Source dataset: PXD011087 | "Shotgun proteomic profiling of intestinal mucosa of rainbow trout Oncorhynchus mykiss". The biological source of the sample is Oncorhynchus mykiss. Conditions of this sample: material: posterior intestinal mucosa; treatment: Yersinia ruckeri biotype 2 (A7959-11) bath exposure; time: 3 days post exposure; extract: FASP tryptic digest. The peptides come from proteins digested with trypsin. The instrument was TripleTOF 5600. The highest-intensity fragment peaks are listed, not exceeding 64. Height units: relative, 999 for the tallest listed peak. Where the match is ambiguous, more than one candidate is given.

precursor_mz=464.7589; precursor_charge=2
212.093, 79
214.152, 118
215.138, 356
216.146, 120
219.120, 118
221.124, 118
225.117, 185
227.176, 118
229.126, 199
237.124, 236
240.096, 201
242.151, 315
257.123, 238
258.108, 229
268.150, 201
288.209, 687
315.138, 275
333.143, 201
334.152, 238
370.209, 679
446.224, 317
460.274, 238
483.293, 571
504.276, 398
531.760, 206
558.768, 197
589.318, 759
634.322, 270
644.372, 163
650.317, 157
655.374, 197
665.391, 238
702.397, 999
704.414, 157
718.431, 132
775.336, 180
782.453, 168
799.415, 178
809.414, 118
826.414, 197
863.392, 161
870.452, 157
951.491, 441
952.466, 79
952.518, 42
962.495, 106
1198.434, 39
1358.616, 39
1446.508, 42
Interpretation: LQQILGEQ [99%]
Calculated mass: 927.5025 Da | Mass error: +0.8 ppm | Intensity explained: 22% | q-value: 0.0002 | Observed mass: 927.503 Da
Fragment annotation:
y(3): 333.143
y(4): 446.224
b(2): 242.151
b(3): 370.209
b(4): 483.293
b(7): 782.453
y(2)-18: 258.108
a(2): 214.152